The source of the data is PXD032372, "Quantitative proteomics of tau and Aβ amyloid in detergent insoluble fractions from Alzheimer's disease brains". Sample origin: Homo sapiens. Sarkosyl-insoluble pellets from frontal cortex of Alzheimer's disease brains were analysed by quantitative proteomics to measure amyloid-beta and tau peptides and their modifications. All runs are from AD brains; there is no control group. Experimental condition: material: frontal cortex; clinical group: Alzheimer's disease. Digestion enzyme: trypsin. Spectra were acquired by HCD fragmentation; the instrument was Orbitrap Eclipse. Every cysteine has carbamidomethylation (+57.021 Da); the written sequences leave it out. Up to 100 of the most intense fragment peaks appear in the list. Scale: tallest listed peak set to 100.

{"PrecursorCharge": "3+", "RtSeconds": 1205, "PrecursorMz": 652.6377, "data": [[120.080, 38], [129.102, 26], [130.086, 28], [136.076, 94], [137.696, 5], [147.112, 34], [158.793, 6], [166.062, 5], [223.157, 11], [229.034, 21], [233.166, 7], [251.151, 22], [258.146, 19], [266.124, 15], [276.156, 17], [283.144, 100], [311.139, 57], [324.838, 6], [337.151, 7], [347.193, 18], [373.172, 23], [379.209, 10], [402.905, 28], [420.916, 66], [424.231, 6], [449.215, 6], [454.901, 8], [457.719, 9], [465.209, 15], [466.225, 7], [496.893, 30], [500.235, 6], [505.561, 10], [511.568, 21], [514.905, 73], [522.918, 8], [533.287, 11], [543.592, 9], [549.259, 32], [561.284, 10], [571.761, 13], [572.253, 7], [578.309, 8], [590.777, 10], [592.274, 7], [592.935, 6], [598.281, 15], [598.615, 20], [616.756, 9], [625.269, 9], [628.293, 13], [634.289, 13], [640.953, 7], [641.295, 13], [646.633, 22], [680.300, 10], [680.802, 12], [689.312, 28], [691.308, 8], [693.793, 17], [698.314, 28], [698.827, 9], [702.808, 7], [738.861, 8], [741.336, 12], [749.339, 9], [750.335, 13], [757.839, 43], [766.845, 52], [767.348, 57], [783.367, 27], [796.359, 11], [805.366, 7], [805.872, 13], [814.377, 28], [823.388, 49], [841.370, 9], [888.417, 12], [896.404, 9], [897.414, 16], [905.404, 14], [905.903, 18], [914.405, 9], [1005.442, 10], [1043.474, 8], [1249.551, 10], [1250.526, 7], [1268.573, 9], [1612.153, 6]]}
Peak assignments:
147.112: y1
276.156: y2
347.193: y3
457.719: y7++
1043.474: y8
590.777: y9++
634.289: y10++
698.314: y11++
766.845: y12++
511.568: y12+++
823.388: y13++
549.259: y13+++
598.281: y14+++
311.139: b2
424.231: b3
561.284: b4
805.366: b12++
905.404: b14++
129.102: y1-H2O
130.086: y1-NH3
258.146: y2-H2O
897.414: y7-NH3
449.215: y7-NH3++
1249.551: y10-H2O
1250.526: y10-NH3
689.312: y11-H2O++
757.839: y12-H2O++
814.377: y13-H2O++
888.417: y14-NH3++
896.404: b7-NH3
796.359: b12-H2O++
283.144: a2
533.287: a4
646.633: prec-H2O+++
223.157: internal LH-CO
251.151: internal LH
266.124: internal HQ
379.209: internal LHQ
120.080: imm. F
136.076: imm. Y
598.615: y14+++ 13C
767.348: y12++ 13C
805.872: b12++ 13C
905.903: b14++ 13C
Top hit: YFLHQSHEEREH[Oxidation]AEK 70%
Observed mass: 1954.891 Da